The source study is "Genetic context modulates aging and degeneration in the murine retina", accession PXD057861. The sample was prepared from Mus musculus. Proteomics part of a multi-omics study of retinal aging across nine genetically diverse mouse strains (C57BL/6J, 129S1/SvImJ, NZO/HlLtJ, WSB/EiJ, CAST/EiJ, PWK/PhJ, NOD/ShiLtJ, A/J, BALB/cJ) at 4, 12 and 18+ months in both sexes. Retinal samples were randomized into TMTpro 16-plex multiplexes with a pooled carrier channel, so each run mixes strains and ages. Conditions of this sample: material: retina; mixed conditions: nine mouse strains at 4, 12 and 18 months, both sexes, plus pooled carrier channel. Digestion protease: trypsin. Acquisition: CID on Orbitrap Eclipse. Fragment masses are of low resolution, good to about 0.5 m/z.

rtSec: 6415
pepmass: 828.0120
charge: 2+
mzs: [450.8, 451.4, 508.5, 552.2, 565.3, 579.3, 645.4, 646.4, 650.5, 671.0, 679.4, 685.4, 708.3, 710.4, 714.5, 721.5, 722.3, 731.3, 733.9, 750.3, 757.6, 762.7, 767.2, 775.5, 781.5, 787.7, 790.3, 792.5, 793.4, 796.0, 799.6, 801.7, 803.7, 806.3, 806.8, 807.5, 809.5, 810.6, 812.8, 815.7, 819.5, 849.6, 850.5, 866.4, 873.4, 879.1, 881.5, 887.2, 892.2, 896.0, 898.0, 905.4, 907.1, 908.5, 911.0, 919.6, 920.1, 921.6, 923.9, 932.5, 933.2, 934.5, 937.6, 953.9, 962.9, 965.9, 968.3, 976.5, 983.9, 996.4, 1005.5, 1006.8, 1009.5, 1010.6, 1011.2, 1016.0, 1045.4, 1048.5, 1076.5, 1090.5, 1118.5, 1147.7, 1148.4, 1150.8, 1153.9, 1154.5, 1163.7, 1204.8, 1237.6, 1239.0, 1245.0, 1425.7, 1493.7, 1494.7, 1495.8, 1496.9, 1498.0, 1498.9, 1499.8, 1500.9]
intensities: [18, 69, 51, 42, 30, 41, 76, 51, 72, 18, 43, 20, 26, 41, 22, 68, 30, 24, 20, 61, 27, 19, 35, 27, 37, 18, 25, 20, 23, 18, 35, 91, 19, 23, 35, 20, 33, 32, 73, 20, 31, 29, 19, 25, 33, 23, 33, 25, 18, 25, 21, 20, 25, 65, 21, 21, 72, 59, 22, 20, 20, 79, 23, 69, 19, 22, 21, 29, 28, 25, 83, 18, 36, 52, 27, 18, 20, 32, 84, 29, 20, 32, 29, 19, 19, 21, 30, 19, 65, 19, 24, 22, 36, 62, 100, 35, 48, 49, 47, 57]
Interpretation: (tmtpro)-LFNAALAAAGK(tmtpro)
Estimated confidence: secure, 99%
Modifications: a TMTpro tag on the N-terminus and a TMTpro tag on K11
Calculated mass: 1654.0063 Da
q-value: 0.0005
Source protein: Cyclic nucleotide-gated channel beta-1 (Cngb1, E1AZ71)
Protein positions: 1184-1194
Order not shown by the fragments: A5-L6
Annotation: b8 1076.5, b7 1005.5, b6 934.5, y4 650.5, y1 451.4, y5 721.5, y10 1237.6, b4 750.3, y2 508.5, b3 679.4, y3 579.3, b9 1147.7, y5 iso1 722.3, b2 565.3, y8 976.5, y9 1090.5, y7 905.4, b10 1204.8